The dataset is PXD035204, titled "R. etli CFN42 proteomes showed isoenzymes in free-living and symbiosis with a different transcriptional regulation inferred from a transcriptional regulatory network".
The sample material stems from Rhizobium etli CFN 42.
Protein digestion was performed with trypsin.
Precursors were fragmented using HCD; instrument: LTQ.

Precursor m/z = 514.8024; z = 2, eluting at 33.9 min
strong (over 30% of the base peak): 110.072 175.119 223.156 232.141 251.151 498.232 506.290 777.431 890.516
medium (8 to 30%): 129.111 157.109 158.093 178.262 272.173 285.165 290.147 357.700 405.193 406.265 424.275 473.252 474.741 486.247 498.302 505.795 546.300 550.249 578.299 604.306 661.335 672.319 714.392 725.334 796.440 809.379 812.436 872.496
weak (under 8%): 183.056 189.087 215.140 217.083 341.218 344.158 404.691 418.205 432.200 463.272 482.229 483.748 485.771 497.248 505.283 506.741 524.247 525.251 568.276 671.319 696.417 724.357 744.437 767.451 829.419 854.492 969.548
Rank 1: RQILNAASR (0.98)
Theoretical neutral mass: 1027.5887 Da; Error: +1.5 ppm; Bond coverage: 5 of 8; Source protein: Beta-1,2-glucan production associated transmembrane protein (ndvB, Q2K345); Protein positions: 2405-2413; Taxon: Rhizobium etli
Annotated peaks: 175.119 -> y(1); 744.437 -> y(7); 872.496 -> y(8); 285.165 -> b(2); 696.417 -> b(6); 767.451 -> b(7); 854.492 -> b(8); 157.109 -> y(1)-H2O; 158.093 -> y(1)-NH3; 505.795 -> prec-H2O(2+); 506.290 -> prec-NH3(2+)